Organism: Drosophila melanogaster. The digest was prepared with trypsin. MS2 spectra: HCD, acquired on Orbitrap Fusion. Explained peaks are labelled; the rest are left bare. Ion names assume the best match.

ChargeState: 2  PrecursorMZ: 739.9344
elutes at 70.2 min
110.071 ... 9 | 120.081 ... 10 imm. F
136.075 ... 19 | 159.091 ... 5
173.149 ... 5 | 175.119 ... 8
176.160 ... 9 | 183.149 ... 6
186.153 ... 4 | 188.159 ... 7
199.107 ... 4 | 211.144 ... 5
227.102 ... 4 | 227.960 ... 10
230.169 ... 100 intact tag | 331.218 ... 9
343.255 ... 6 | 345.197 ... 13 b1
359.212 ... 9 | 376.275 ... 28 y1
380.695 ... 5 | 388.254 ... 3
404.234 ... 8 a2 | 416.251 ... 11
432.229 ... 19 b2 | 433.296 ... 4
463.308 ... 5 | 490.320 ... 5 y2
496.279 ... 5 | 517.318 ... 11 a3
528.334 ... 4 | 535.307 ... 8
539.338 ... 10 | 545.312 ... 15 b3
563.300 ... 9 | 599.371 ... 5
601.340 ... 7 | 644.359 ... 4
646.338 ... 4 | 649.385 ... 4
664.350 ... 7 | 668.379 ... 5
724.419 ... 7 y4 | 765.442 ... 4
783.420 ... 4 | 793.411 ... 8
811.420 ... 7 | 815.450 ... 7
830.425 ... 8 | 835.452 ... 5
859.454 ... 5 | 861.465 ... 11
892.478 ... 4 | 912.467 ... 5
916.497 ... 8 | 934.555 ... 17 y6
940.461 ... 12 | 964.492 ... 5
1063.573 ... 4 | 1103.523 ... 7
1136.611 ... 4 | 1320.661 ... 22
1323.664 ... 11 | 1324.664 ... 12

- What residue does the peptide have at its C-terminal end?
  Lysine (K).

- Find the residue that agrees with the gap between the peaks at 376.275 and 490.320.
  The gap comes to 114.045. The residue that fits is asparagine (N), residue mass 114.043.

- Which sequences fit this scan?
  [TMT6plex]-DSLPISFNK[TMT6plex], very high, 99%